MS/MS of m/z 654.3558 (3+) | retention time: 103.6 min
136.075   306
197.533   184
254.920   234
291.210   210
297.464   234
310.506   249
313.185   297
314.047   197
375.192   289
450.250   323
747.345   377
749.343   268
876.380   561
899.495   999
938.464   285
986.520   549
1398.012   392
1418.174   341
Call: none found
Measured neutral mass: 1960.046 Da

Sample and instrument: Protein cleavage by trypsin. These are HCD spectra acquired on Q Exactive.